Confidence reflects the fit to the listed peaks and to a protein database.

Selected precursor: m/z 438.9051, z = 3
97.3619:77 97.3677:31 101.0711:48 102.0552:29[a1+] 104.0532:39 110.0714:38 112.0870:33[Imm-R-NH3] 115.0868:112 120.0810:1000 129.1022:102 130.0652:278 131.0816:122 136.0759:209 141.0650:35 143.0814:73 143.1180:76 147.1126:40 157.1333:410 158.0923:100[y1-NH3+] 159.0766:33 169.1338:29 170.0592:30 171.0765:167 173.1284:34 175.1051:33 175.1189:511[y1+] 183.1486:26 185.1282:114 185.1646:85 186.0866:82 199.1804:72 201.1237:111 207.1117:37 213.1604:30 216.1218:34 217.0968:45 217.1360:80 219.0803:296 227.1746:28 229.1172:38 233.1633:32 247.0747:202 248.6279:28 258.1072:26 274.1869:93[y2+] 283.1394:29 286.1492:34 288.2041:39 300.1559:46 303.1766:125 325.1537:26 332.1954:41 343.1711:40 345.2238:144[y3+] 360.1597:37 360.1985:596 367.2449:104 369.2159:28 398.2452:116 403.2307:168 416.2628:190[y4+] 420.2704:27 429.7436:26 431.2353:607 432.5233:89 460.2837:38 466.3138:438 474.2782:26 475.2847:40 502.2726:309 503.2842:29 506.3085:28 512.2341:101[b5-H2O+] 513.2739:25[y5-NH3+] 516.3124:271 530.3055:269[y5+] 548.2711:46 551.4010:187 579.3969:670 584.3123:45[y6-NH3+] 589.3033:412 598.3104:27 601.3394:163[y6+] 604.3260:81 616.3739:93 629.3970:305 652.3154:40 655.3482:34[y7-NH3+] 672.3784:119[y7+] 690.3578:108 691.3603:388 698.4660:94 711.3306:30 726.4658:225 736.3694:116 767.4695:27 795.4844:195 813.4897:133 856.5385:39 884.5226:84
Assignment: ETAIDLAANAAVR
How sure: probable
Chemical formula: C55H95N17O20
Calculated monoisotopic mass: 1313.6939 Da
Precursor mass error: -0.3 ppm
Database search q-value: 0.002
Protein match: 3-oxoacyl-[acyl-carrier-protein] synthase 2 (Pden_2904, A1B644)
Taxon: Paracoccus denitrificans
Measured neutral mass: 1313.693 Da
Residues the ladder does not order: E1-L6
Further peaks fit a co-eluting peptide: RPLVLFSAAGGAR [z=3] - y3+ 303.1766, y4+ 360.1985, b3+ 367.2449, y5+ 431.2353, b4+ 466.3138, y6+ 502.2726, b5+ 579.3969, y7+ 589.3033, b6+ 726.4658, y8+ 736.3694

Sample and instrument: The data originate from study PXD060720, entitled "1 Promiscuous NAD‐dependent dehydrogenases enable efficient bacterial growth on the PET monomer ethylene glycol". The sample is from Paracoccus denitrificans SD1. Conditions of this sample: material: cells. Protease: trypsin. How were the spectra acquired? On Orbitrap Exploris 480, using HCD.